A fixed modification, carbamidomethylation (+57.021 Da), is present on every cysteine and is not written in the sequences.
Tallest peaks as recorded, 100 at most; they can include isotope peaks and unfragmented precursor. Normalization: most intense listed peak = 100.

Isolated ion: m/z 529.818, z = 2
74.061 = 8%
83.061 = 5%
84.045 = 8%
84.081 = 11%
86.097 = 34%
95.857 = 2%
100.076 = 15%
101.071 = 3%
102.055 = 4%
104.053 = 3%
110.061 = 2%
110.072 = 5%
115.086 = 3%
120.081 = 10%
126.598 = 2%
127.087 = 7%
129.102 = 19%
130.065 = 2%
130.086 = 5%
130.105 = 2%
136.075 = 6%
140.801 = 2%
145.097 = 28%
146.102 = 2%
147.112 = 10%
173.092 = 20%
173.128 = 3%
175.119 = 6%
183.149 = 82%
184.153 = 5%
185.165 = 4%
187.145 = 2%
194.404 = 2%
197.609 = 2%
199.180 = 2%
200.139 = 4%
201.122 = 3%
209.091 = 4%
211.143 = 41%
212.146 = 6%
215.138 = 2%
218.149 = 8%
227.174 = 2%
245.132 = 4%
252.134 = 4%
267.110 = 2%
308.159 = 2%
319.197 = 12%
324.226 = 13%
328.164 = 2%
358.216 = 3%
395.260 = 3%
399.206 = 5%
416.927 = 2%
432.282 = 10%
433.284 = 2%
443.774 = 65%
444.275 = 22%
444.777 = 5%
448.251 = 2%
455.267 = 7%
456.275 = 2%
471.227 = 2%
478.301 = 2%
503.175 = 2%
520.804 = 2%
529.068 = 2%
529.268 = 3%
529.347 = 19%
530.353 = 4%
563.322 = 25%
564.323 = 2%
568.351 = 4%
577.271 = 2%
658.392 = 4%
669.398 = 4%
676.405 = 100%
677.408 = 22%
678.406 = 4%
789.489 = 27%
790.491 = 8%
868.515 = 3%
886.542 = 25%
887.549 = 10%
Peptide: ATPIIMLTAK [99%]
PTMs: none; Matched intensity: 82%; Bond coverage: 8 of 9; Source protein: Two-component response regulator (BATR1942_09440, A0ABM5LYA2); Residues: 77-86; Species: Bacillus atrophaeus; Order taken from the database: A1-T2
Assignments: 147.11 [y1], 218.15 [y2], 319.20 [y3], 432.28 [y4], 563.32 [y5], 676.41 [y6], 789.49 [y7], 886.54 [y8], 443.77 [y8²⁺], 173.09 [b2], 129.10 [y1-H2O], 130.09 [y1-NH3], 200.14 [y2-H2O], 201.12 [y2-NH3], 658.39 [y6-H2O], 252.13 [b3-H2O], 478.30 [b5-H2O], 145.10 [a2], 183.15 [int(PI-CO)], 187.15 [int(LT-CO)], 199.18 [int(II-CO)], 211.14 [int(PI)], 215.14 [int(LT)], 227.17 [int(II)], 245.13 [int(IM)], 324.23 [int(PII)], 358.22 [int(IIM)], 455.27 [int(PIIM)], 568.35 [int(PIIML)], 669.40 [int(PIIMLT)], 74.06 [imm(T)], 84.08 [imm(K-NH3)], 86.10 [imm(L/I)], 104.05 [imm(M)], 130.11 [y1-H2O M+1], 146.10 [a2 M+1], 184.15 [int(PI-CO) M+1], 212.15 [int(PI) M+1], 433.28 [y4 M+1], 444.28 [y8²⁺ M+1], 444.78 [y8²⁺ M+2], 456.28 [int(PIIM) M+1], 564.32 [y5 M+1], 677.41 [y6 M+1], 678.41 [y6 M+2], 790.49 [y7 M+1], 887.55 [y8 M+1]

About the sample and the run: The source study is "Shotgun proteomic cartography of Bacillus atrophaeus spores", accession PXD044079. Taxonomy: Bacillus atrophaeus ATCC 9372. Recorded for this sample: strain: ATCC 9372; material: spores; extract: SDS-PAGE single band, trypsin digest. The enzyme used for digestion was trypsin. Spectra were acquired on Q Exactive HF.